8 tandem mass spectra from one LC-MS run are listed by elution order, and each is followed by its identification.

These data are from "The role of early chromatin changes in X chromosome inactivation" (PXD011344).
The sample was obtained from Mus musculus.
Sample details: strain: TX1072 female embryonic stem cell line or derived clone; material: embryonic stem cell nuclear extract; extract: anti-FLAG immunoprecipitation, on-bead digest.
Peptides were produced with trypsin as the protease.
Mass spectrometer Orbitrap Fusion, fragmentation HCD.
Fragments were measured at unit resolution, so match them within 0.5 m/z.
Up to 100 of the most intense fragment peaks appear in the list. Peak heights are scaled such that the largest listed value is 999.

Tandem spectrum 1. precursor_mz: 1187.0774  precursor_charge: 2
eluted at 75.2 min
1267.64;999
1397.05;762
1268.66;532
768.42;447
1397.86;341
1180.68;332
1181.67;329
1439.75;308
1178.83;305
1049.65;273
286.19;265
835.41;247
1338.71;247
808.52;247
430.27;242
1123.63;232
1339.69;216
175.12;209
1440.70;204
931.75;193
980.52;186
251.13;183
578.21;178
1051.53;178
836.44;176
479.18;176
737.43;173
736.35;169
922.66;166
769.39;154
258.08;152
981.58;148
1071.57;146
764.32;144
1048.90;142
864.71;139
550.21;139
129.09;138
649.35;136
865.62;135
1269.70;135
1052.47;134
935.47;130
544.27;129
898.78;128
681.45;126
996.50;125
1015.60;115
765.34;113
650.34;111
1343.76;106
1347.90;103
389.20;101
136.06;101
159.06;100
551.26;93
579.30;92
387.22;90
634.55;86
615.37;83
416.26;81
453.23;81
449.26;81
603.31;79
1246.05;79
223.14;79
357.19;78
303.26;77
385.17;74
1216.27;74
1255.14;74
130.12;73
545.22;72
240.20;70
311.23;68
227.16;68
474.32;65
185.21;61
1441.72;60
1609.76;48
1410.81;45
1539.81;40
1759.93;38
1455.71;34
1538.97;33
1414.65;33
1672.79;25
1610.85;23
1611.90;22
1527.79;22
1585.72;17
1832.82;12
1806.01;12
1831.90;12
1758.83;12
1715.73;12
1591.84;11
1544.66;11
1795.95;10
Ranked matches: {"VWYEWAVTAPVCSSIHNPTGR": "very high, 98%"}
Modified residues: none | Calculated mass: 2372.1372 Da | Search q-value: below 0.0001
Fragment matches: 136.06 imm. Y, 159.06 imm. W, 175.12 y1, 258.08 a2, 286.19 b2, 430.27 y4, 449.26 b3, 544.27 y5, 550.21 a4, 578.21 b4, 634.55 y12²⁺, 681.45 y6, 736.35 a5, 764.32 b5, 835.41 b6, 1071.57 y10, 1267.64 y12, 1268.66 y12 isotope, 1338.71 y13, 1339.69 y13 isotope, 1439.75 y14, 1440.70 y14 isotope, 1538.97 y15, 1591.84 y16-H2O, 1609.76 y16, 1610.85 y16 isotope, 1795.95 y17

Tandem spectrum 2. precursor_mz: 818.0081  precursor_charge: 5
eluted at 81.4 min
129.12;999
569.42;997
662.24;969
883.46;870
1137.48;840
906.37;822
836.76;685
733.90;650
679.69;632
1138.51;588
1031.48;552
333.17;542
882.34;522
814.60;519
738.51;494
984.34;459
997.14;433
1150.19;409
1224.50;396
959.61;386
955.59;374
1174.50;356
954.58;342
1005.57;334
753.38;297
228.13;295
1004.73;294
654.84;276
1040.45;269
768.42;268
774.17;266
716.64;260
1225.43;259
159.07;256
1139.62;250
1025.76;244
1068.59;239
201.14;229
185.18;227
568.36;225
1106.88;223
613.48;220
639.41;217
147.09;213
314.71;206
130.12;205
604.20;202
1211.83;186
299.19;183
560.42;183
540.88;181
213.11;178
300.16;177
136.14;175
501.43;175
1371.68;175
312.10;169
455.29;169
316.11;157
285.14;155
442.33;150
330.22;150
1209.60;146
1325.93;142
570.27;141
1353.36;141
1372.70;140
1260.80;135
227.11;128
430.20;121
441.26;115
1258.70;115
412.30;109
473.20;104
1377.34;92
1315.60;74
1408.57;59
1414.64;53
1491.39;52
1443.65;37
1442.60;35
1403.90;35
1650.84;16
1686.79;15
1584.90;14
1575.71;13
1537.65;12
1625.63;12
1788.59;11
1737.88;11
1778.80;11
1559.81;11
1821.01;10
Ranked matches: {"KVGGILAEDLTLDLKDLQRPDSEHAFSPDSENFDWK": "very high, 99%"}
Modified residues: none | Calculated mass: 4085.0018 Da | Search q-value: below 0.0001
Fragment matches: 129.12 y1-H2O, 147.09 y1, 159.07 imm. W, 228.13 b2, 285.14 b3, 316.11 y2-NH3, 333.17 y2, 430.20 y3-H2O, 442.33 b9²⁺, 455.29 b5, 568.36 b6, 569.42 y9²⁺, 639.41 b7, 768.42 b8, 814.60 parent-H2O⁵⁺, 836.76 b23³⁺, 882.34 b24³⁺, 883.46 b9, 959.61 y24³⁺, 997.14 y25³⁺, 1004.73 y17²⁺, 1040.45 y8, 1068.59 y27³⁺, 1106.88 y28³⁺, 1137.48 y9, 1138.51 y9 isotope, 1150.19 y29³⁺, 1224.50 y10, 1225.43 y10 isotope, 1260.80 y21²⁺, 1315.60 y22-H2O²⁺, 1325.93 b13, 1371.68 y11, 1372.70 y11 isotope, 1442.60 y12, 1443.65 y12 isotope

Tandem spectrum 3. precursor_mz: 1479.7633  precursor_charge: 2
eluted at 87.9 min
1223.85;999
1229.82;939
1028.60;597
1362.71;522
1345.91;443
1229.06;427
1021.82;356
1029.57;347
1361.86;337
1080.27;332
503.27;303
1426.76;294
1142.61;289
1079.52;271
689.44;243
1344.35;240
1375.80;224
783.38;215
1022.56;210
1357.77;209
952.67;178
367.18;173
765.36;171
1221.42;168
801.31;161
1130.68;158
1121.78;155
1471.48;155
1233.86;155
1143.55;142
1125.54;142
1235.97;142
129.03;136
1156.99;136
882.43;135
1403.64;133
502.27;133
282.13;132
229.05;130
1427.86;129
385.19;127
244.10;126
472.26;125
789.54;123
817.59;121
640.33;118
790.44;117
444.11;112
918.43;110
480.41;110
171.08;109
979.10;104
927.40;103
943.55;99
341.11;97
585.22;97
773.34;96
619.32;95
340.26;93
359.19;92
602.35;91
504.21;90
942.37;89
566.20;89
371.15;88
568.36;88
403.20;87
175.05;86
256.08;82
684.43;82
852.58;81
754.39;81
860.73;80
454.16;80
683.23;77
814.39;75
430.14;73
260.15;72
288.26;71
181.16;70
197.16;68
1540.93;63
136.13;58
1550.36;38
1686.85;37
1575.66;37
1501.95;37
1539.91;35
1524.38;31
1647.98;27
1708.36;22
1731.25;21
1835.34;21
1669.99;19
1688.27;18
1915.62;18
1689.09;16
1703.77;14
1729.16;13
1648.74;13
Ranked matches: {"VEGSEPTTPFNLFIGNLNPNKSVNELK": "very high, 99%"}
Modified residues: none | Calculated mass: 2957.5135 Da | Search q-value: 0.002
Fragment matches: 129.03 y1-H2O, 229.05 b2, 260.15 y2, 371.15 y3-H2O, 502.27 b5, 503.27 y4, 504.21 y4 isotope, 585.22 y5-NH3, 602.35 y5, 683.23 b7-NH3, 689.44 y6, 773.34 a8, 783.38 b8-H2O, 801.31 b8, 817.59 y7, 1028.60 y9, 1029.57 y9 isotope, 1079.52 y19²⁺, 1125.54 y10-NH3, 1142.61 y10, 1143.55 y10 isotope, 1229.06 y22²⁺, 1426.76 y13, 1427.86 y13 isotope, 1539.91 y14, 1703.77 b16

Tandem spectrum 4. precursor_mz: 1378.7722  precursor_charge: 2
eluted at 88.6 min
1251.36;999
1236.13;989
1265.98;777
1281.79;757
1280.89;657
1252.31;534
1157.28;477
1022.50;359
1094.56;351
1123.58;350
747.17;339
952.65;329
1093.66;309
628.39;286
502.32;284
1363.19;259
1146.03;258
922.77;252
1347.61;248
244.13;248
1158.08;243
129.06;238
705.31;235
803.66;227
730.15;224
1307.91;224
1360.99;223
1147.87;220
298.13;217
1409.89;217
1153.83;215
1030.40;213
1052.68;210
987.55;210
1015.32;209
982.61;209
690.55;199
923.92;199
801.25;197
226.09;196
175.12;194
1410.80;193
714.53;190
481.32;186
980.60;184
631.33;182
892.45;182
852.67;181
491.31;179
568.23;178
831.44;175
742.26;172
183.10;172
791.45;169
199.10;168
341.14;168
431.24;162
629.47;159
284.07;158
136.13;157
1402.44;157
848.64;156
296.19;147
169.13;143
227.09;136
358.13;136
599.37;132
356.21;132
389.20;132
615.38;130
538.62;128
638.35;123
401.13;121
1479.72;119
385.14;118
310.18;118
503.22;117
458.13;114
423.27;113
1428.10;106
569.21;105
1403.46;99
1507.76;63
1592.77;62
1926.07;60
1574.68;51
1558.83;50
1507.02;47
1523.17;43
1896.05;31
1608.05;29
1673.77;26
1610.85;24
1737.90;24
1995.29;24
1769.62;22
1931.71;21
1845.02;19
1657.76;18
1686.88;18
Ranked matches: {"ILPQYIFNSRDPIVIGVTVEAGQVK": "high, 90%"}
Modified residues: none | Calculated mass: 2755.5273 Da | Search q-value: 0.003
Fragment matches: 129.06 y1-H2O, 136.13 imm. Y, 199.10 a2, 296.19 a3, 356.21 y3-H2O, 431.24 y4, 502.32 y5, 503.22 y5 isotope, 615.38 b5, 631.33 y6, 831.44 y8, 987.55 y10, 1015.32 y19²⁺, 1265.98 y23²⁺, 1347.61 b11, 1409.89 y14, 1410.80 y14 isotope, 1507.02 y15-H2O, 1507.76 y15-NH3, 1926.07 b17

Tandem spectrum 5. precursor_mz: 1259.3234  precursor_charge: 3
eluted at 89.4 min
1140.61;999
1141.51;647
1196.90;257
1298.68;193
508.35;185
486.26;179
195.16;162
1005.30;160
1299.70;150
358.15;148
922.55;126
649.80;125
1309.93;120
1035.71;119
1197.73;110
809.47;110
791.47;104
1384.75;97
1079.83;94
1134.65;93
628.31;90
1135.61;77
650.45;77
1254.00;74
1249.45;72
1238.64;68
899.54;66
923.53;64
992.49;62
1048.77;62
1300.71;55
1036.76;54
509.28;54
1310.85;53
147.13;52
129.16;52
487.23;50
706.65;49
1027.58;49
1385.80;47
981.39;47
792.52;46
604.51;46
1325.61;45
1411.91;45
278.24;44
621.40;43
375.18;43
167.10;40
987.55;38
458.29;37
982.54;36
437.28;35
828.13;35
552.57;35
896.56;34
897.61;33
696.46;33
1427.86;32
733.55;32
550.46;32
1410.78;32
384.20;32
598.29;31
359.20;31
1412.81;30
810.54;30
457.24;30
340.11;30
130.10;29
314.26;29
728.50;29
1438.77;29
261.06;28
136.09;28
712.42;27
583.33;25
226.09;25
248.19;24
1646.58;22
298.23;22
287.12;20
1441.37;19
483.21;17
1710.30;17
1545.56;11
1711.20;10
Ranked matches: {"GHYQPLLLLYADPQGTPVSAQDLPPHAQFLPYTK": "very high, 99%"}
Modified residues: none | Calculated mass: 3774.9410 Da | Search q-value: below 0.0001
Fragment matches: 129.16 y1-H2O, 136.09 imm. Y, 147.13 y1, 167.10 a2, 195.16 b2, 248.19 y2, 358.15 b3, 359.20 b3 isotope, 458.29 a4, 486.26 b4, 487.23 b4 isotope, 508.35 y4, 509.28 y4 isotope, 583.33 b5, 621.40 y5, 649.80 y11²⁺, 696.46 b6, 791.47 b7-H2O, 809.47 b7, 810.54 b7 isotope, 828.13 y14²⁺, 896.56 y7, 922.55 b8, 923.53 b8 isotope, 1005.30 y18²⁺, 1035.71 b9, 1036.76 b9 isotope, 1134.65 y31-H2O³⁺ or y31-NH3³⁺, 1140.61 y31³⁺, 1196.90 y22²⁺, 1298.68 y11, 1299.70 y11 isotope, 1384.75 b12, 1385.80 b12 isotope, 1411.91 y12, 1412.81 y12 isotope, 1427.86 y26²⁺

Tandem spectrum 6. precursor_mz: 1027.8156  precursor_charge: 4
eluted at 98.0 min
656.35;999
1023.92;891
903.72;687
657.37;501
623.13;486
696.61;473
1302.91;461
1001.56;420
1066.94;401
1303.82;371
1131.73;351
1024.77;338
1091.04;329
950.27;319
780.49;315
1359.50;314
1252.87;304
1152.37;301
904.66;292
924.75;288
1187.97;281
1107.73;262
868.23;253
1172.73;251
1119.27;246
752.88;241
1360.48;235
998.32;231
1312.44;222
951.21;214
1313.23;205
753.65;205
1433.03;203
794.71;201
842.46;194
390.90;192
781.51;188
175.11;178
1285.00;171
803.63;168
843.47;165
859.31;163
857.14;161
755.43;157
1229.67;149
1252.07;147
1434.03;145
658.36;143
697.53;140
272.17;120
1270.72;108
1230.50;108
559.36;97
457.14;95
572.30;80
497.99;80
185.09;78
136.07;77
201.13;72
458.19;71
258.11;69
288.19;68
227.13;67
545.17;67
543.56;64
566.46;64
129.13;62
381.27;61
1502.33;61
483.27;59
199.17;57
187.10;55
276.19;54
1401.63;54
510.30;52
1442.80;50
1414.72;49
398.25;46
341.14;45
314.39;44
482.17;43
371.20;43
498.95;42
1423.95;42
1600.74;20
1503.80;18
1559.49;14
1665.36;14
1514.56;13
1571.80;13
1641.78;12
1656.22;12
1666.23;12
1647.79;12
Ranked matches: {"NRLVTLPEAIHFLTEIQVLDVRENPSLVMPPKPADR": "very high, 99%"}
Modified residues: none | Calculated mass: 4107.2303 Da | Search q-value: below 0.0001
Fragment matches: 136.07 b2²⁺, 175.11 y1, 272.17 y2-H2O, 390.90 y7²⁺, 483.27 b4, 497.99 b9²⁺, 566.46 b5-H2O, 623.13 b11²⁺, 696.61 b12²⁺, 752.88 b13²⁺, 780.49 y7, 781.51 y7 isotope, 794.71 b7 or b14-H2O²⁺, 803.63 b14²⁺, 868.23 b15²⁺, 903.72 y16²⁺, 924.75 b16²⁺, 1001.56 y26³⁺, 1066.94 y19²⁺ or b28³⁺, 1107.73 b10, 1152.37 b20²⁺, 1187.97 y21²⁺, 1252.07 y22²⁺, 1270.72 b22-H2O²⁺, 1302.91 y23²⁺, 1312.44 b35³⁺, 1359.50 y24²⁺, 1401.63 b24²⁺, 1423.95 y25-H2O²⁺, 1433.03 y25²⁺

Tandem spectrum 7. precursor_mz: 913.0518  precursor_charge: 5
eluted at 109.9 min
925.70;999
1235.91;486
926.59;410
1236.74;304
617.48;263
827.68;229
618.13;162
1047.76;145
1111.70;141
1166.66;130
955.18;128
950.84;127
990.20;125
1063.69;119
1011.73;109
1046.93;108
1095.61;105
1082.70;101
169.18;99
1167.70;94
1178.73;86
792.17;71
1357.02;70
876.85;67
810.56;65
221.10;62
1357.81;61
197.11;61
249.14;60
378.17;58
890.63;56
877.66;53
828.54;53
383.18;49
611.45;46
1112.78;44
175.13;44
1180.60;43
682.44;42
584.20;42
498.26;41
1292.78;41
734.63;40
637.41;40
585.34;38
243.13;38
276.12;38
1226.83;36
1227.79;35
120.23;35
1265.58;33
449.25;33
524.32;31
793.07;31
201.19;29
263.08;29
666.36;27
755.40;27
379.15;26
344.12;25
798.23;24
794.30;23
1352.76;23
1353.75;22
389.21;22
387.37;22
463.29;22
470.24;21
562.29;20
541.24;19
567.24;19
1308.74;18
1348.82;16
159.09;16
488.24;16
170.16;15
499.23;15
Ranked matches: {"TFLQELERYKEDNIELAFDDLEPVADDSVAAVDQASHLVR": "very high, 99%"}
Modified residues: none | Calculated mass: 4560.2296 Da | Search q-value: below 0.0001
Fragment matches: 120.23 imm. F, 175.13 y1, 221.10 a2, 249.14 b2, 387.37 y3, 463.29 y8²⁺, 524.32 y4, 611.45 y5, 682.44 y6, 734.63 y14²⁺, 810.56 y7, 827.68 y16²⁺, 890.63 b14²⁺, 925.70 y8 or y18²⁺, 955.18 b15²⁺, 990.20 y19²⁺, 1011.73 b16²⁺, 1046.93 y20²⁺ or b17²⁺, 1095.61 y10, 1111.70 b18-H2O²⁺, 1166.66 y11, 1167.70 y11 isotope, 1180.60 b9, 1235.91 b20²⁺, 1308.74 b10, 1352.76 y13, 1353.75 y13 isotope

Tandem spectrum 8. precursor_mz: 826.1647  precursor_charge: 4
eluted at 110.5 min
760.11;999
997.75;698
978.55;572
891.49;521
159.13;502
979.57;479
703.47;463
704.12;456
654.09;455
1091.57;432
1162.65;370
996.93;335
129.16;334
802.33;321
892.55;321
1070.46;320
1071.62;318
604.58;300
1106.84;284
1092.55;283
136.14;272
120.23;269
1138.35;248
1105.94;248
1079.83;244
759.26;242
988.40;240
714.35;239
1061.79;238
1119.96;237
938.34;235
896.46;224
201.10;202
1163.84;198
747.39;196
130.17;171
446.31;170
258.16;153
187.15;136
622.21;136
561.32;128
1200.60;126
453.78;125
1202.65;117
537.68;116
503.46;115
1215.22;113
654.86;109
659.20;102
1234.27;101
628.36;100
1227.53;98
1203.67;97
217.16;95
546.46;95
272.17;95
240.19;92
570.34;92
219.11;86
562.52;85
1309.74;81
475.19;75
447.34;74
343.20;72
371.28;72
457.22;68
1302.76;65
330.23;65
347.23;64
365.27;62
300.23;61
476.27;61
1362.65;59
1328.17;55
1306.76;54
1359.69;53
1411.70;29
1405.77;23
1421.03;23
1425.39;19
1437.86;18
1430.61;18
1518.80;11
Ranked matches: {"ALRGHSHFVSDVVISSDGQFALSGSWDGTLR": "very high, 99%"}
Modified residues: none | Calculated mass: 3300.6276 Da | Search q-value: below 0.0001
Fragment matches: 120.23 imm. F, 159.13 imm. W, 371.28 y3-H2O, 446.31 y4, 453.78 b8²⁺, 503.46 b9²⁺, 546.46 y10²⁺, 561.32 y5, 604.58 b11²⁺, 654.09 b12²⁺, 703.47 b13²⁺, 714.35 b20³⁺, 747.39 y6, 760.11 b14²⁺, 891.49 y8, 978.55 y9, 996.93 b19²⁺, 1061.79 b20-H2O²⁺, 1070.46 b20²⁺, 1091.57 y10, 1105.94 y21²⁺ or b21²⁺, 1162.65 y11, 1163.84 y11 isotope, 1306.76 b12, 1309.74 y12, 1405.77 b13, 1437.86 y13, 1518.80 b14